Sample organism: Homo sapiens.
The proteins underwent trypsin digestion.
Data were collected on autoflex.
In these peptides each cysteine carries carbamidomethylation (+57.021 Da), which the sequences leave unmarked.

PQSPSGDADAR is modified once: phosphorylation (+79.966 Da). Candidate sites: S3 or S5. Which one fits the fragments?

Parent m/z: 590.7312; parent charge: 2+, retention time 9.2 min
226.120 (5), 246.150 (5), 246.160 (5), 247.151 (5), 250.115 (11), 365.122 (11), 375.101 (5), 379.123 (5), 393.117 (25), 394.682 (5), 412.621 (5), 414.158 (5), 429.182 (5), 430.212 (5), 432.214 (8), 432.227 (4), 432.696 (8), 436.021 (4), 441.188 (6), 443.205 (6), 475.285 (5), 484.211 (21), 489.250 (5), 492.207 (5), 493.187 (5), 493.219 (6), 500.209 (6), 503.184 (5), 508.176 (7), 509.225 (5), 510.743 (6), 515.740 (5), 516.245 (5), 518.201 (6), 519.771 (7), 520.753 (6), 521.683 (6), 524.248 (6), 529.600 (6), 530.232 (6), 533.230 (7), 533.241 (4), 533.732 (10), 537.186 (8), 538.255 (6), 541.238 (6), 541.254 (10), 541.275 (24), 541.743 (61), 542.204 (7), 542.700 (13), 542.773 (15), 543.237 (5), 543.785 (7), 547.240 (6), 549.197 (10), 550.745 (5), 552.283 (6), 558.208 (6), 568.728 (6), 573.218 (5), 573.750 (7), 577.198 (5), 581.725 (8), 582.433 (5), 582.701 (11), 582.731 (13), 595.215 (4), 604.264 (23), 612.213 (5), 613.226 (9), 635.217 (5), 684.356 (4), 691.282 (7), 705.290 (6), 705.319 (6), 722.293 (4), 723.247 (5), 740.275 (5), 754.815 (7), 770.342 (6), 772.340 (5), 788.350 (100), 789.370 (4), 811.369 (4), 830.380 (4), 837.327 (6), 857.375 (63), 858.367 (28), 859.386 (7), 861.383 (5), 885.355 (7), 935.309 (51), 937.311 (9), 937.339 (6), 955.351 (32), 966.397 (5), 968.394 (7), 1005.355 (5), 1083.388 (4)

The residue carrying it is S3: PQS[Phospho]PSGDADAR. On the basis of b(3) at 393.117, y(8)²⁺ at 394.682 and y(8) at 788.350, the site that fits is S3, not S5.

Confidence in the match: very high, 99%
Peak identities:
* 226.120 = b(2)
* 246.160 = y(2)
* 365.122 = a(3)
* 375.101 = b(3)-H2O
* 393.117 = b(3)
* 394.682 = y(8)²⁺
* 432.214 = y(4)
* 493.219 = y(10)-H3PO4²⁺
* 541.743 = p-H3PO4²⁺
* 542.204 = y(10)²⁺
* 547.240 = y(5)
* 577.198 = b(5)
* 581.725 = p-H2O²⁺
* 604.264 = y(6)
* 770.342 = y(8)-H2O
* 788.350 = y(8)
* 837.327 = b(9)-H3PO4
* 857.375 = y(9)-H3PO4
* 935.309 = b(9)
* 937.339 = y(9)-H2O
* 955.351 = y(9)